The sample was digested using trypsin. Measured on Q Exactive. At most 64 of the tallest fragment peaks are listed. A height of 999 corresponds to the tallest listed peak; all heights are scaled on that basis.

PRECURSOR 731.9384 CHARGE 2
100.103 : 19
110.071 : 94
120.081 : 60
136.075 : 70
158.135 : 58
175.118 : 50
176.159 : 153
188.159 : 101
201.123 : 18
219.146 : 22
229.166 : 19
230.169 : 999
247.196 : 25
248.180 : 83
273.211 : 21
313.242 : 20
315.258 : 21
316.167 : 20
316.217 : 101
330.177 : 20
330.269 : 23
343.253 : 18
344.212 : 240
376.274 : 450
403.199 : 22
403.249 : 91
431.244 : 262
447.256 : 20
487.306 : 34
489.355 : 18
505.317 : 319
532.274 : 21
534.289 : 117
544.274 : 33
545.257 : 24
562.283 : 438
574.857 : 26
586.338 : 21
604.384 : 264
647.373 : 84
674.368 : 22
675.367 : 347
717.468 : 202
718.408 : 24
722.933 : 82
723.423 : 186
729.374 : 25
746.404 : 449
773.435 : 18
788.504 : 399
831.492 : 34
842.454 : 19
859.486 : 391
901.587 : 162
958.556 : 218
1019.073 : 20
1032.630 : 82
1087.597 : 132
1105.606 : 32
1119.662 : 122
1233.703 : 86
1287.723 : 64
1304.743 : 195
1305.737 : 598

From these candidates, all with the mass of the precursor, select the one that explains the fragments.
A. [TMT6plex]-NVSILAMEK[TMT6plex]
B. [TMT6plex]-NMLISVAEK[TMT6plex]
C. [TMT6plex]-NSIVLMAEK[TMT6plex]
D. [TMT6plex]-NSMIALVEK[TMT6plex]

Which one? D, [TMT6plex]-NSMIALVEK[TMT6plex]. Per candidate, the matched b and y ions number 6 for A, 6 for B, 8 for C and 16 for D.

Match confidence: 0.99
Marked peaks:
230.169	intact tag
316.167	internal-MIA
316.217	a1
344.212	b1
376.274	y1
403.199	internal-SMIA
403.249	a2
431.244	b2
487.306	y2-H2O
505.317	y2
534.289	a3
544.274	b3-H2O
545.257	b3-NH3
562.283	b3
604.384	y3
647.373	a4
675.367	b4
717.468	y4
718.408	a5
722.933	prec-H2O^2+
723.423	prec-NH3^2+
729.374	b5-NH3
746.404	b5
788.504	y5
831.492	a6
842.454	b6-NH3
859.486	b6
901.587	y6
958.556	b7
1032.630	y7
1087.597	b8
1119.662	y8